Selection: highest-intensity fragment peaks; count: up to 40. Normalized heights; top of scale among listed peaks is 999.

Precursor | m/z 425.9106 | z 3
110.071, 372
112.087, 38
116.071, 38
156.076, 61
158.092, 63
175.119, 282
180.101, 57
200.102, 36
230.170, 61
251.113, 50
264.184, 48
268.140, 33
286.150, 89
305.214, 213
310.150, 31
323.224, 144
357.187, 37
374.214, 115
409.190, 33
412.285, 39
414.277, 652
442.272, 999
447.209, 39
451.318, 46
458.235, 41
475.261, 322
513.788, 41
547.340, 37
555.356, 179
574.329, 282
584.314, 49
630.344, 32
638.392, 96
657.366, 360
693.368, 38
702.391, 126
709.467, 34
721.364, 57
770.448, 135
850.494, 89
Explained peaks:
* 442.272 = b1
* 414.277 = a1
* 110.071 = immonium H
* 657.366 = y6-CH4SO
* 475.261 = y4
* 175.119 = y1
* 574.329 = y5
* 305.214 = tag ion
* 555.356 = b2
* 770.448 = y7-CH4SO
* 702.391 = b3
* 374.214 = y3
* 638.392 = b3-CH4SO
* 286.150 = y2-NH3
* 158.092 = y1-NH3
* 721.364 = y6
* 458.235 = y4-NH3
* 112.087 = immonium R-NH3
* 357.187 = y3-NH3
* 200.102 = int(AQ)
Assignment: [TMTpro]-HLM[Oxidation]VTAQR [firm]
Elemental formula: C48[13C]7H95N15[15N]2O15S
Monoisotopic mass: 1274.7090 Da
Precursor mass error: +0.8 ppm
Matched intensity: 82%
Backbone bonds with an ion: 6 of 7
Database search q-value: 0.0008
Source protein: Vacuolar protein sorting 13D (Vps13d, B1ART2)
Location: 3931-3938
Measured neutral mass: 1274.710 Da
Residues whose order the peaks leave open: A6-Q7

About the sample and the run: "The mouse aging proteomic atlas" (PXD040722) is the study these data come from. This sample is of Mus musculus origin. The sample: strain: C57BL/6J; genotype: wild type; mixed in run: ages 6, 15, 24 and 30 months. Proteolysis: trypsin. Instrument used: Orbitrap Fusion Lumos.